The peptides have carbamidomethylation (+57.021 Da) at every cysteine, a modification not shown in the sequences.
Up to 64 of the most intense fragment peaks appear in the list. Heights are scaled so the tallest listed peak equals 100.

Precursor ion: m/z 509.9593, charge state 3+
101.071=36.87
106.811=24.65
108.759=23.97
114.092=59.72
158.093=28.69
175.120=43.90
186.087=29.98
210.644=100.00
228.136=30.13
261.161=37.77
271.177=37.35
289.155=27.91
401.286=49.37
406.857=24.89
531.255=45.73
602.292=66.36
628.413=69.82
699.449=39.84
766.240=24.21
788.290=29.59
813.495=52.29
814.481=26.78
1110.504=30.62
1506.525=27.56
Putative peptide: (+42.01)-VFGGQAINAGGIIIR
Estimated confidence: 85%
Also possible: n/a
Modified residues: acetylation on the N-terminus
Precursor error: -0.5 ppm
Share of listed intensity explained: 68%
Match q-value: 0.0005
Organism: Cupriavidus necator
Measured neutral mass: 1526.856 Da
Residues the ladder does not order: V1-F2, G3-Q5, G10-I12
Ion assignments: 101.071 immonium Q; 114.092 a1; 158.093 y1-NH3; 175.120 y1; 186.087 int(GQ); 228.136 int(IN); 261.161 a2; 271.177 y2-NH3; 289.155 b2; 401.286 y3; 531.255 b5; 602.292 b6; 628.413 y6; 699.449 y7; 813.495 y8

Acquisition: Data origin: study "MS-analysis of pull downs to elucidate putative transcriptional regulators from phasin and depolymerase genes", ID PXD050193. This sample is of Cupriavidus necator H16 origin. Recorded for this sample: strain: Re2058/pCB113 (derived from H16); material: promoter pull-down eluate from crude protein extract; medium: mineral salts medium with canola oil and urea; treatment: promoter DNA pull-down. The digestion used trypsin. These spectra were measured on Q Exactive HF. The software merged each recognised isotope cluster into one peak at charge 1.